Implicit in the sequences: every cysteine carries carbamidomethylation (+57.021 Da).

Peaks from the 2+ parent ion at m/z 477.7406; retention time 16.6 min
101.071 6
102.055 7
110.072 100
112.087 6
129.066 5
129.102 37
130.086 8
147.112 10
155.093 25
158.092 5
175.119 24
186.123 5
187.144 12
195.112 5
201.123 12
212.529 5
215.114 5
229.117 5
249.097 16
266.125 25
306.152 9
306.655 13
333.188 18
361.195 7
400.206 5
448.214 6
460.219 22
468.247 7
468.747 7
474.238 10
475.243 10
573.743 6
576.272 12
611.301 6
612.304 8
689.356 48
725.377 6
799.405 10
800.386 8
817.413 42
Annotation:
175.119	y1
333.188	y3
448.214	y4
576.272	y5
689.356	y6
817.413	y7
266.125	b2
158.092	y1-NH3
799.405	y7-H2O
800.386	y7-NH3
400.206	y7-H2O++
249.097	b2-NH3
361.195	b3-H2O
101.071	imm(Q)
110.072	imm(H)
112.087	imm(R-NH3)
Candidates, best first:
  HQLQDASR	99%
Theoretical neutral mass: 953.4679 Da; Mass error: -1.3 ppm; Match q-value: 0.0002; Protein's organism: Mus musculus; Precursor neutral mass: 953.467 Da

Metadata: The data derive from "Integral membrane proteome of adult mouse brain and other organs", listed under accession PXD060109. Sampled organism(s): Mus musculus. Experimental condition: genotype: wild type; material: lung; extract: integral membrane fraction (carbonate-extracted); time: adult. Cleaved with trypsin.